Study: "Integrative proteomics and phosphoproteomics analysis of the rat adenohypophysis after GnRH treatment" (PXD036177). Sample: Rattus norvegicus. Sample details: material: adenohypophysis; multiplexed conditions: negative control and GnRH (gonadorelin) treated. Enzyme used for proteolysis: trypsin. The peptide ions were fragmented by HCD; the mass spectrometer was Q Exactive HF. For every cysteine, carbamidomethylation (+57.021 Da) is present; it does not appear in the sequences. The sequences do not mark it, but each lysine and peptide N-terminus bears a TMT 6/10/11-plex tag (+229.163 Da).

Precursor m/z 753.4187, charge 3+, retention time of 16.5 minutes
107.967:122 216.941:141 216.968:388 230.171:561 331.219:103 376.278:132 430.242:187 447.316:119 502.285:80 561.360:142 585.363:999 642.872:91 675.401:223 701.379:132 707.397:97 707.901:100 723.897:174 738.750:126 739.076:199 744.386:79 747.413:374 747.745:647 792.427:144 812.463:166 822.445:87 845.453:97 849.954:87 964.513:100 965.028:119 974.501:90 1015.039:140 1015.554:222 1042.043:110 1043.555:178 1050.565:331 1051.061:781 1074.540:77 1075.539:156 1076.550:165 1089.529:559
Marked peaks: {"585.36": "y6^2", "747.75": "prec-17^3", "230.17": "tag ion", "1089.53": "b8", "747.41": "prec-18^3", "675.40": "y4", "723.90": "b9^2", "812.46": "y5", "792.43": "b10^2", "561.36": "y3", "376.28": "y1", "447.32": "y2", "331.22": "b1", "964.51": "y13^2", "707.90": "y8^2 M+1", "707.40": "y8^2", "845.45": "b6", "642.87": "y7^2", "974.50": "b7", "822.45": "y10^2", "502.29": "b3"}
Rank 1: TGNLTEEDKHNNAK
Posterior probability: 99%
Modifications: only the fixed ones | Formula: C87[13C]12H163N24[15N]3O32 | Precursor error: +3.2 ppm | Intensity explained: 58% | Cleavages seen: 11 of 13 | From protein: Plastin-3 (Pls3, Q63598) | Residues: 574-587 | Precursor neutral mass: 2257.234 Da | Order taken from the database: G2-N3, T5-E6